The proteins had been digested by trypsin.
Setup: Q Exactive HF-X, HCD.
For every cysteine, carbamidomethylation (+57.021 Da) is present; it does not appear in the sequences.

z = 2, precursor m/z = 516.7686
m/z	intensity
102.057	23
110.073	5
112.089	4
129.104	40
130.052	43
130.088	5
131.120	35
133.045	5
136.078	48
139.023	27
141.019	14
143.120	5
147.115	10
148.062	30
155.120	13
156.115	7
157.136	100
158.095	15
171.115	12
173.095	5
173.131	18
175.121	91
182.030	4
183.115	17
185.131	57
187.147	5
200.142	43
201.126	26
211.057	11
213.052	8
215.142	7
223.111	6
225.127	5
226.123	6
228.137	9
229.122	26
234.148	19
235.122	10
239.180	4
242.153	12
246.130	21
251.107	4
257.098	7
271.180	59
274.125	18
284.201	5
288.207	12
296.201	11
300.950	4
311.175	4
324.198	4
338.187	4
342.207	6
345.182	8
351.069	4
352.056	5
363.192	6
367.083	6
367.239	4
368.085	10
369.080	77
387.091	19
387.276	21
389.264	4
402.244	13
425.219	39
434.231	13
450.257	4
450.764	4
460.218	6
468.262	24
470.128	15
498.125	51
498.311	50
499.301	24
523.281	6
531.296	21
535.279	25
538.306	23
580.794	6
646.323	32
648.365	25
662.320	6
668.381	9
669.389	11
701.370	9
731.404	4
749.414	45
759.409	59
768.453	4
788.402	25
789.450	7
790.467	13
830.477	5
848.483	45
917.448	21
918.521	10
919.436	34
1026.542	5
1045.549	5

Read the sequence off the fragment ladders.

Neutral precursor mass: 1031.523 Da, from m/z 516.7686 at charge 2+.

y series, read from the C-terminus, starting from water plus a proton (19.018):
y1 175.121: +156.103 = R
y2 288.207: +113.086 = L/I
y4 531.296: +243.089 = a gap that may be D + Q, or E + N, or G + W (this step gives no order)
y5 646.323: +115.027 = D
y6 759.409: +113.086 = L/I
y7 919.436: +160.027 = C(+57.02)
Subtracting the last y ion from MH+: 113.09 = L/I

These singly charged ions give only part of the sequence: LCLD[gap 243.089]LR. L stands for leucine or isoleucine, which have the same mass.

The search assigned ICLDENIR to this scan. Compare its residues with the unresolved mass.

The gap of 243.089 is EN, calculated 243.086.
The peptide's calculated mass is 1031.507 Da.

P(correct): 99%
Peak assignments: 175.12 [y1+]; 288.21 [y2+]; 531.30 [y4+]; 646.32 [y5+]; 759.41 [y6+]; 919.44 [y7+]; 460.22 [y7++]; 274.13 [b2+]; 158.10 [y1-NH3+]; 271.18 [y2-NH3+]; 246.13 [a2+]; 102.06 [imm. E]; 112.09 [imm. R-NH3]; 133.05 [imm. C(cam)]
Likely co-fragmented peptide: AIVTLTAESK/2 at m/z 516.81, with 147.12 [y1+]; 185.13 [b2+]; 234.15 [y2+]; 284.20 [b3+]; 363.19 [y3+]; 434.23 [y4+]; 535.28 [y5+]; 648.37 [y6+]; 749.41 [y7+]; 848.48 [y8+]